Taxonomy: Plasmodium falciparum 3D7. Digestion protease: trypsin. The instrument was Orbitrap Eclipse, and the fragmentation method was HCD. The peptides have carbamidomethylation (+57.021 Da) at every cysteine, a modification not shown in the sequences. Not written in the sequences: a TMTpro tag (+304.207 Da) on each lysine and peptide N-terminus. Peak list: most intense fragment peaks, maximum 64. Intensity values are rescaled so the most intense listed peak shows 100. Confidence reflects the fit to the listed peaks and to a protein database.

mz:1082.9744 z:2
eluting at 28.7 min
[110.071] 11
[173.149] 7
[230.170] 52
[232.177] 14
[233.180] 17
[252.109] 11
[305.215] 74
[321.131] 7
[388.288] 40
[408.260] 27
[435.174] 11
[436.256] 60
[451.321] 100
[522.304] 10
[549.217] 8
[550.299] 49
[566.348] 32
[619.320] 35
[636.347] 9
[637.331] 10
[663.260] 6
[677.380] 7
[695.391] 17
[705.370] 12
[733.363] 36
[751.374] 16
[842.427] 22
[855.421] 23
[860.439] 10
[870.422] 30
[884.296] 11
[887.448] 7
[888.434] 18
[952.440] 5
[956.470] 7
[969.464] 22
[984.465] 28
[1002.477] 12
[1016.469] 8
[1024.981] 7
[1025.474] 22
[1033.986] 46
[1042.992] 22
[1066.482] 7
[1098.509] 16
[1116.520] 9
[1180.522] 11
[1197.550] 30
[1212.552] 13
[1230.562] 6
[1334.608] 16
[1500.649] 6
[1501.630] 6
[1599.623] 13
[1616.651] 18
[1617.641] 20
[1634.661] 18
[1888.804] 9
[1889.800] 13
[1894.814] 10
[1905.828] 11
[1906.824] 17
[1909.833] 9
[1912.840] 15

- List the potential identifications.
  MNS(ph)NHNNNCEDK
ID confidence: 0.99

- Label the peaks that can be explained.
    110.071 Imm-H
  252.109 internal-NH
  305.215 cleaved tag
  408.260 a1
  436.256 b1
  451.321 y1
  522.304 a2
  550.299 b2
  566.348 y2
  619.320 b3-H3PO4
  677.380 y3-H2O
  695.391 y3
  733.363 b4-H3PO4
  855.421 y4
  870.422 b5-H3PO4
  952.440 y5-NH3
  969.464 y5
  984.465 b6-H3PO4
  1033.986 precursor-H3PO4(2+)
  1066.482 y6-NH3
  1098.509 b7-H3PO4
  1180.522 y7-NH3
  1197.550 y7
  1212.552 b8-H3PO4
  1334.608 y8
  1501.630 b10-H3PO4
  1616.651 b11-H3PO4
  1617.641 b11-H3PO4+i

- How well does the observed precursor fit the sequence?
  Calculated m/z 1082.9735 implies an error of +0.9 ppm.